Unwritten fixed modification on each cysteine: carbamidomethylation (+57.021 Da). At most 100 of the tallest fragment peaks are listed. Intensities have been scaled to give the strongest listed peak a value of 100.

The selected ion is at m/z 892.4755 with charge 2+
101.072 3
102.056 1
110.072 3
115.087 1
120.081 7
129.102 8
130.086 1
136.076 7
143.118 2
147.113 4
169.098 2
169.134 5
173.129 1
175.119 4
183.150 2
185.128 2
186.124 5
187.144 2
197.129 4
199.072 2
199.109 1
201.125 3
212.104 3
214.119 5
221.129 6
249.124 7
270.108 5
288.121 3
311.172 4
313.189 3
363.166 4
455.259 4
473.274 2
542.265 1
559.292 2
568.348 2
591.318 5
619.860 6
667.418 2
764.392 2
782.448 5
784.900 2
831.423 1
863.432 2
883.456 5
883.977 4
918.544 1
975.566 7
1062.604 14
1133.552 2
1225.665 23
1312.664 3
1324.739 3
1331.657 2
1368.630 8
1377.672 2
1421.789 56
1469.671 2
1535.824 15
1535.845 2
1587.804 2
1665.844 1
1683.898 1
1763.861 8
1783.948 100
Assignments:
y1: 185.128
y4: 455.259
y5: 568.348
y6: 667.418
y7: 782.448
y8: 918.544
y9: 975.566
y10: 1062.604
y11: 1225.665
y12: 1324.739
y13: 1421.789
y14: 1535.824
b2: 249.124
b3: 363.166
b5: 559.292
y15-NH3: 1665.844
b5-NH3: 542.265
b12-NH3: 1312.664
a2: 221.129
parent-H2O++: 883.456
parent-NH3++: 883.977
parent: 1783.948
internal PV-CO: 169.134
internal PV: 197.129
internal NP: 212.104
internal NPV: 311.172
internal IAQ: 313.189
imm Q: 101.072
imm F: 120.081
imm Y: 136.076
Interpretation: TFNPVYSGK[Label:13C(6)15N(2)]DVIAQAR[Label:13C(6)15N(4)], probability 99%
Chemical formula: C67[13C]12H124N16[15N]6O24 | Theoretical neutral mass: 1782.9384 Da | Precursor error: -1.1 ppm | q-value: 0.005 | Protein's organism: Gallus gallus | Residues whose order the peaks leave open: T1-F2, A13-A15

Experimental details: The origin of the sample is Gallus gallus. Mitotic chromosome scaffolds isolated from SILAC-labelled cells with SMC2 on or off, mixed, digested and analysed by LC-MS/MS with HCD on an LTQ Orbitrap Velos. Experimental condition: material: mitotic chromosome scaffold; silac mix: SMC2 on versus SMC2 off. Enzyme: trypsin. The data come from LTQ Orbitrap Velos.